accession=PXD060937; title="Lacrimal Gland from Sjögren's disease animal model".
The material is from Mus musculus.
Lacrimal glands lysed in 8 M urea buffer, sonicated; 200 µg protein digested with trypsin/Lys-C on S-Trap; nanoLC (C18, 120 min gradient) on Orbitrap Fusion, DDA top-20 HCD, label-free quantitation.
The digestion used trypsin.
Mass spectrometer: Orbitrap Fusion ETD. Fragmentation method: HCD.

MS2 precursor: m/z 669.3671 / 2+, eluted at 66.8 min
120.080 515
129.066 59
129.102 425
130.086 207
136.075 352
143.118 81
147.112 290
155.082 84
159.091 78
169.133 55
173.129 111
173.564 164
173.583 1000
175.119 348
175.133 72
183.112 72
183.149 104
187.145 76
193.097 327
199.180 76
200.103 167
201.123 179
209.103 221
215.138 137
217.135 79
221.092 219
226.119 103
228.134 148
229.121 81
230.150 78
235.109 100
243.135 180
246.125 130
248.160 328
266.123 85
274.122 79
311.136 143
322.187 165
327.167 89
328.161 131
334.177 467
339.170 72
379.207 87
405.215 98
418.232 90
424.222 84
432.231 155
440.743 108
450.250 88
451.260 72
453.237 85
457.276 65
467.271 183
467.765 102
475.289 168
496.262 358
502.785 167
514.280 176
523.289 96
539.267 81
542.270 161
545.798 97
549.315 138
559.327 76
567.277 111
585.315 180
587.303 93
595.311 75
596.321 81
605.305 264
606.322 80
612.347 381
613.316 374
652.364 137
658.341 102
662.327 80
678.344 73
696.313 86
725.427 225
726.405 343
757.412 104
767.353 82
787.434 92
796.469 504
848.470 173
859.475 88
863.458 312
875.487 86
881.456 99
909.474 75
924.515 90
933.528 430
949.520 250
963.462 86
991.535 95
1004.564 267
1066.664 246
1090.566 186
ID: GYLAHAIHQVTK (confidence 99%)
Mods: none
Chemical formula: C61H96N18O16
Monoisotopic mass: 1336.7252 Da
Matched intensity: 54%
Cleavages seen: 10 of 11
From protein: Aspartate aminotransferase, mitochondrial (Got2, P05202)
Taxon: Mus musculus
Neutral mass: 1336.720 Da
Ions assigned:
  147.112 y1
  248.160 y2
  475.289 y4
  612.347 y5
  725.427 y6
  796.469 y7
  933.528 y8
  467.271 y8^2
  1004.564 y9
  502.785 y9^2
  559.327 y10^2
  221.092 b2
  334.177 b3
  405.215 b4
  542.270 b5
  613.316 b6
  726.405 b7
  863.458 b8
  432.231 b8^2
  496.262 b9^2
  1090.566 b10
  545.798 b10^2
  596.321 b11^2
  129.102 y1-H2O
  130.086 y1-NH3
  230.150 y2-H2O
  457.276 y4-H2O
  595.311 y5-NH3
  587.303 b11-H2O^2
  193.097 a2
  514.280 a5
  585.315 a6
  173.129 internal VT-CO
  183.112 internal VT-H2O
  201.123 internal VT
  209.103 internal AH
  228.134 internal QV
  266.123 internal HQ
  322.187 internal LAH
  379.207 internal IHQ
  450.250 internal AIHQ
  136.075 immonium Y